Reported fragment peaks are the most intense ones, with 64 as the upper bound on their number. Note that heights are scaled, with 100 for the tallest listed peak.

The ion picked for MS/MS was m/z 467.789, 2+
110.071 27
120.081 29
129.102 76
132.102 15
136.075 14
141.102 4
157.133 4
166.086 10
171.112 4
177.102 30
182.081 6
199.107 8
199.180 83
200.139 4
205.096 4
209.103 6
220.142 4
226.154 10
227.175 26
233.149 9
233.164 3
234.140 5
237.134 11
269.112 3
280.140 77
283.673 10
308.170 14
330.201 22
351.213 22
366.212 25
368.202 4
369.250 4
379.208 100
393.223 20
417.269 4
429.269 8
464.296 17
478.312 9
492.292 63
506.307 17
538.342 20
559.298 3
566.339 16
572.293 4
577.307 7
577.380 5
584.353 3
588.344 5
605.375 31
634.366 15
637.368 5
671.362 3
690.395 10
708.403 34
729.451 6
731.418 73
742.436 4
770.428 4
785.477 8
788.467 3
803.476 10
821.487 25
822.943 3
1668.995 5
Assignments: 132.102 y1 +L; 233.149 y2 +T; 330.201 y3 +P; 429.269 y4 +V; 637.368 y6 +AH; 708.403 y7 +A; 821.487 y8 +L; 227.175 b2 +IL; 369.250 b4 +AA; 506.307 b5 +H; 605.375 b6 +V; 803.476 b8 +PT; 690.395 y7-H2O; 199.180 a2; 478.312 a5; 577.380 a6; 280.140 int AAH; 308.170 int AHV; 379.208 int AAHV; 393.223 int LAAH; 110.071 immonium H
ID: ILAAHVPTL
Est. probability: 0.99
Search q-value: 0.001; Protein match: ATP synthase F(1) complex subunit delta, mitochondrial (ATP5F1D, P30049); Position in protein: 69-77; Precursor neutral mass: 933.563 Da

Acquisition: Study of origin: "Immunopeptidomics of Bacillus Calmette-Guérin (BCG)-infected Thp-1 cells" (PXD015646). Sample conditions: organism: Homo sapiens infected with Mycobacterium bovis BCG; strain: THP-1; material: macrophage-like cells (PMA-differentiated); treatment: infection with BCG-GFP; extract: HLA class I-bound peptides (W6/32 immunoprecipitation); fraction: pooled even HPLC fractions. Sample preparation did not include digestion with a protease. Instrument | Orbitrap Fusion Lumos.